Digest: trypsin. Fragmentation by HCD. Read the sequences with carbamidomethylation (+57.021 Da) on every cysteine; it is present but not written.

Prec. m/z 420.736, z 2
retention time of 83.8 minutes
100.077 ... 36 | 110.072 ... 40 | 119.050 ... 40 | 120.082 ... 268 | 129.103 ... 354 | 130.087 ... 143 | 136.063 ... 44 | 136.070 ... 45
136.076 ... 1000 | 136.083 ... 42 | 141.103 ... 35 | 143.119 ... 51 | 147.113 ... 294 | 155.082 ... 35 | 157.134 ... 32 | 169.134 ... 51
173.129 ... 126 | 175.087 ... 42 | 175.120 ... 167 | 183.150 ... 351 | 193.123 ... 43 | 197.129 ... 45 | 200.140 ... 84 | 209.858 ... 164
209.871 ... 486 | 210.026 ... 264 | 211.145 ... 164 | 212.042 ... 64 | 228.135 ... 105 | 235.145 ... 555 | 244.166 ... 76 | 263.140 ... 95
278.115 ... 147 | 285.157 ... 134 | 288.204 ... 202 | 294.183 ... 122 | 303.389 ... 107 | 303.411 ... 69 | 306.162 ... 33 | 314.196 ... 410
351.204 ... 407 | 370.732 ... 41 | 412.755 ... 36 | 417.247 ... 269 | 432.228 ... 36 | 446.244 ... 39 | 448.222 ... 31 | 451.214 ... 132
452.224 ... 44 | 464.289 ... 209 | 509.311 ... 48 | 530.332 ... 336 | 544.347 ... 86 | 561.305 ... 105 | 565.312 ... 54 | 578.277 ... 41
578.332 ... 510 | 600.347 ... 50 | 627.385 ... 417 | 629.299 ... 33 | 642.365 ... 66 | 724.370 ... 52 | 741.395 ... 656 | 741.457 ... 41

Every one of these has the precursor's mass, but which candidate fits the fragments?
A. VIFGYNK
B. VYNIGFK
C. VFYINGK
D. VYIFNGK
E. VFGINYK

Answer: B

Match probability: 0.99
Annotated peaks: 136.076 = immonium Y, 741.395 = y6, 235.145 = a2, 578.332 = y5, 351.204 = y3, 129.103 = y1-H2O, 147.113 = y1, 120.082 = immonium F, 464.289 = y4, 278.115 = internal YN, 130.087 = y1-NH3, 285.157 = internal NIG, 294.183 = y2, 228.135 = internal NI, 561.305 = y5-NH3, 263.140 = b2, 200.140 = internal NI-CO, 724.370 = y6-NH3, 432.228 = internal NIGF, 448.222 = internal YNIG